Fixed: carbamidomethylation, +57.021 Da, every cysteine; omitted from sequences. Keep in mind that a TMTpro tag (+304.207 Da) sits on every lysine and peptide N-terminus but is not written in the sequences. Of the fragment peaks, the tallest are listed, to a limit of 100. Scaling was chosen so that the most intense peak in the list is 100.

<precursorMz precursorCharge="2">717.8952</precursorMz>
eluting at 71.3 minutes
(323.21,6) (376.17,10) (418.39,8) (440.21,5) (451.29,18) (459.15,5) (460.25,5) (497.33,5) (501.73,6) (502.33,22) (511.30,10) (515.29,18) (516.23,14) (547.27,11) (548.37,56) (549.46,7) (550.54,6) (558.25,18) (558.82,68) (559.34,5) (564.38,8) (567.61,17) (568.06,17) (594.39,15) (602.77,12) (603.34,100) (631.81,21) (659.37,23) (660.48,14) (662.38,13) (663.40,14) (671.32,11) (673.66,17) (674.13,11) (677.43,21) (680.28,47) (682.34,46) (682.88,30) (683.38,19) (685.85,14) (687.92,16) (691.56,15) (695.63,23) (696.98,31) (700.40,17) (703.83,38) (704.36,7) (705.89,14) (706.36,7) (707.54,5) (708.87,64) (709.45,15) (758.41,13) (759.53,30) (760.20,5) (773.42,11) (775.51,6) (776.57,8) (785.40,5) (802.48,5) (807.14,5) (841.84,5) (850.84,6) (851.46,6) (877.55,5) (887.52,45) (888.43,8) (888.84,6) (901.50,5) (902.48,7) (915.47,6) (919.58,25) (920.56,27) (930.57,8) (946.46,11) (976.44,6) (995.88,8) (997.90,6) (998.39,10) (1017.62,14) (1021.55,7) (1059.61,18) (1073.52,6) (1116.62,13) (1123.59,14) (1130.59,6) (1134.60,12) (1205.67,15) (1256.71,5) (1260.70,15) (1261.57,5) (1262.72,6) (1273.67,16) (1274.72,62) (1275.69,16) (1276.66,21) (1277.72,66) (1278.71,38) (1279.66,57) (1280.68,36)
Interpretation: GWEVTVFHR
Chance of being right: 90%
Theoretical neutral mass: 1433.7740 Da
Mass error: +1.3 ppm
Intensity explained: 18%
Fragment assignments: 459.15 y3, 548.37 b2, 549.46 b2 iso1, 558.25 y4, 659.37 y5 or b3-H2O, 677.43 b3, 708.87 p-H2O++, 758.41 y6, 776.57 b4, 877.55 b5, 887.52 y7, 888.43 y7 iso1, 976.44 b6, 1073.52 y8, 1123.59 b7, 1260.70 b8, 1261.57 b8 iso1

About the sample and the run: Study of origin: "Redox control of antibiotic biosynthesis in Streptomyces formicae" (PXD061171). The biological source of the sample is Streptomyces formicae. Experimental condition: material: whole-cell biomass; medium: SFM agar; time: 5 days growth. Digestion: trypsin. Precursors were fragmented using CID; instrument: Orbitrap Eclipse. Low-resolution MS/MS; allow 0.5 m/z on fragment masses.